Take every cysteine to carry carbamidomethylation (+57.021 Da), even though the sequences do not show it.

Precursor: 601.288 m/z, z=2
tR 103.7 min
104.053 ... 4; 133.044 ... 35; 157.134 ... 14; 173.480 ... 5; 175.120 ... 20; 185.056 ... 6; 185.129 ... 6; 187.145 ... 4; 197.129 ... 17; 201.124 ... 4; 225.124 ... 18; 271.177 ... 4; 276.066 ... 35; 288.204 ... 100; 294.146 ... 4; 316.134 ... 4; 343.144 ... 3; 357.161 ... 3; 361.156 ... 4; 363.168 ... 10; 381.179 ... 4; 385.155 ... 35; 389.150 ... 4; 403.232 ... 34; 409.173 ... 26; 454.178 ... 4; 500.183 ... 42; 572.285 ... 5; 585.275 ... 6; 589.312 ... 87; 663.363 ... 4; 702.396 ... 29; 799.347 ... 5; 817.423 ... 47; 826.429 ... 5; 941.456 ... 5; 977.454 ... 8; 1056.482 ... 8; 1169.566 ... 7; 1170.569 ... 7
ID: (pyro)-QLCDIWDLR
Probability: 0.99
PTMs: cyclisation to pyroglutamate on the N-terminus
Chemical formula: C53H80N14O16S
Monoisotopic mass: 1200.5597 Da
Intensity explained: 78%
Bond coverage: 7 of 8
Source protein: Sulfite reductase, dissimilatory-type subunit alpha (dsvA, P45574)
Position in protein: 117-125
Taxon: Nitratidesulfovibrio vulgaris
Precursor neutral mass: 1200.561 Da
Peak identities:
- imm(C(cam)), 133.044
- y1+, 175.120
- a2+, 197.129
- b2+, 225.124
- y2-NH3+, 271.177
- int CD, 276.066
- y2+, 288.204
- a3+, 357.161
- b3+, 385.155
- int LCD, 389.150
- y3+, 403.232
- b4+, 500.183
- y4-NH3+, 572.285
- y4+, 589.312
- y5+, 702.396
- b6+, 799.347
- y6+, 817.423
- y7+, 977.454
Another precursor seems to contribute: ALMTTILDDYTVCKR, 3+, precursor 600.64. Ions: b2+ 185.129, y5+ 663.363, y6+ 826.429, y7+ 941.456, y8+ 1056.482, y9+ 1169.566

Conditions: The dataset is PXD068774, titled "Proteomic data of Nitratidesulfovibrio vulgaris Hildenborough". The analysed material came from Nitratidesulfovibrio vulgaris str. Hildenborough. The sample was digested using trypsin. The instrument was Orbitrap Fusion, and the fragmentation method was HCD.